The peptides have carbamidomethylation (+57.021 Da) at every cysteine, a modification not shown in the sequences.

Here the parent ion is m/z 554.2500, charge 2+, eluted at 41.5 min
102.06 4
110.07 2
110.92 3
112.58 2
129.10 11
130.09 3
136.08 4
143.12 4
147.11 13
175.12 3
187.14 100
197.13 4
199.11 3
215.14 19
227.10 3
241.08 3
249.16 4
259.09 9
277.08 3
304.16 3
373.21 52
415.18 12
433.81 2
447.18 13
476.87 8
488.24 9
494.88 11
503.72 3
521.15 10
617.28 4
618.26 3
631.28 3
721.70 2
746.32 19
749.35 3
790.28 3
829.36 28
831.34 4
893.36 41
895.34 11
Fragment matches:
147.11 → y1
373.21 → y3
488.24 → y4
617.28 → y5
746.32 → y6
893.36 → y7
447.18 → y7^2
503.72 → y8^2
215.14 → b2
129.10 → y1-H2O
130.09 → y1-NH3
829.36 → y7-CH4SO
415.18 → y7-CH4SO^2
197.13 → b2-H2O
187.14 → a2
199.11 → int(PE-CO)
227.10 → int(PE)
241.08 → int(EE-H2O)
259.09 → int(EE)
277.08 → int(M(+15.99)E)
521.15 → int(M(+15.99)EED)
102.06 → imm(E)
First choice: TLM(+15.99)EEDPEK - 99%
Formula: C45H74N10O20S | Calculated mass: 1106.4802 Da | Precursor mass error: +4.8 ppm | Backbone bonds with an ion: 7 of 8 | Protein match: NADPH-dependent 3-demethoxyubiquinone 3-hydroxylase, mitochondrial (COQ7, Q99807) | Location: 155-163 | Taxon: Homo sapiens

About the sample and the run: The sample material stems from Homo sapiens. Sample conditions: material: colorectal tissue, microdissected cells (FFPE); clinical group: adenoma. Peptides were produced with trypsin as the protease. Fragmentation used: HCD.